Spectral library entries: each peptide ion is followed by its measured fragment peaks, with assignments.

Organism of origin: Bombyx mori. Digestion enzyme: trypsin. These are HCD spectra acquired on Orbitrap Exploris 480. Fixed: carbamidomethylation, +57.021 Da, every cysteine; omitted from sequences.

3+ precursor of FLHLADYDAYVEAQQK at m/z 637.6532
[
• (159.0932 19)
• (175.1201 35)
• (183.0779 15)
• (200.1047 22) internal AQ
• (201.1251 21) internal VE-CO
• (207.1140 24)
• (215.1406 21)
• (229.1201 25) internal VE
• (232.1423 16)
• (235.1459 44)
• (240.0996 15)
• (251.1045 15) internal DY-CO
• (251.1518 31) internal LH
• (257.1627 26) y2-H2O
• (258.1454 41) y2-NH3
• (275.1732 38) y2
• (279.0998 15) internal DY
• (311.1374 25)
• (315.2051 27)
• (385.2222 21) y3-H2O
• (386.2068 32) y3-NH3
• (398.2217 73) b3
• (437.2176 22) internal HLAD
• (474.2704 68) y4
• (511.3060 26) b4
• (582.3473 21) b5
• (585.3032 25) y5-H2O
• (603.3138 100) y5
• (639.3630 54)
• (697.3734 41) b6
• (702.3834 78) y6
• (776.4187 24)
• (861.4294 18)
• (865.4478 23) y7
• (876.4543 17)
• (975.4677 43) b8
• (976.4678 59)
• (1046.5017 46) b9
• (1047.5060 72)
• (1210.5690 18)
]
Conf.: 99%